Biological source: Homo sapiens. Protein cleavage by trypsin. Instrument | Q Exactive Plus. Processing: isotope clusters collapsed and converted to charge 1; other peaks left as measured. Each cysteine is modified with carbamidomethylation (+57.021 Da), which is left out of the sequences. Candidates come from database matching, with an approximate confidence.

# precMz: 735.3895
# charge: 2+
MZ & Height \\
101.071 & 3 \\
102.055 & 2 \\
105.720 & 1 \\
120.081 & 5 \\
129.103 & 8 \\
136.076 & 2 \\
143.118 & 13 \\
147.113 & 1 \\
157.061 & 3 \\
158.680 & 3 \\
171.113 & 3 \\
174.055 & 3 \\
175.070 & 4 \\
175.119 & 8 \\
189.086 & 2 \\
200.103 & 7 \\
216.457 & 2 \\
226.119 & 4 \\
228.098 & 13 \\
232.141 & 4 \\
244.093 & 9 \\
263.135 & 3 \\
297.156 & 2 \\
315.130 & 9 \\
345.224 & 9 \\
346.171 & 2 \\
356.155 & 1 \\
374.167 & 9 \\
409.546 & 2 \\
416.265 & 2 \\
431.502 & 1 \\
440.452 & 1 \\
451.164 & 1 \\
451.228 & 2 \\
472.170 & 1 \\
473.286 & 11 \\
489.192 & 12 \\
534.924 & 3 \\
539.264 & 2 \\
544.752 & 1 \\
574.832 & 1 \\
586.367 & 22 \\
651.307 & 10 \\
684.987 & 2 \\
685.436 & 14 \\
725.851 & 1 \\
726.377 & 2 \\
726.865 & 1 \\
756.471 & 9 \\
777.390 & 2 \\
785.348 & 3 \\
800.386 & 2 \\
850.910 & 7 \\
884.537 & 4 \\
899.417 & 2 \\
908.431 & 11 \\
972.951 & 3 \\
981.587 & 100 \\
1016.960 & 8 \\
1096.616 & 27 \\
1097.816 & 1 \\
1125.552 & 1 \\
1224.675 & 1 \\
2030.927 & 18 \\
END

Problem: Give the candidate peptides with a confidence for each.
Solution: {"SSAQDPQAVLGALGR": "secure"}

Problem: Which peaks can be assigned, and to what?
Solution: 101.07: imm(Q) | 143.12: int AV-CO | 157.06: b2-H2O | 171.11: int AV | 175.07: b2 | 175.12: y1 | 200.10: int AQ | 226.12: int PQ | 228.10: b3-H2O | 232.14: y2 | 244.09: int QD | 297.16: int PQA | 315.13: int AQD | 345.22: y3 | 346.17: a4 | 356.16: b4-H2O | 374.17: b4 | 416.27: y4 | 472.17: b5-NH3 | 473.29: y5 | 489.19: b5 | 586.37: y6 | 685.44: y7 | 726.38: p-H2O++ | 726.87: p-NH3++ | 756.47: y8 | 785.35: b8 | 884.54: y9 | 981.59: y10 | 1096.62: y11 | 1125.55: b12 | 1224.68: y12

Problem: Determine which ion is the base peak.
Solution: m/z: 981.587 | Ion: y10 | Description: the last 10 residues (PQAVLGALGR), charge 1+

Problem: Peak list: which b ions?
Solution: b2, b4, b5, b8 and b12.

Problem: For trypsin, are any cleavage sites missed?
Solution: There are none.

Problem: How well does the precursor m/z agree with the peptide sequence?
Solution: The calculated m/z equals 735.3890; accordingly, the error equals +0.7 ppm.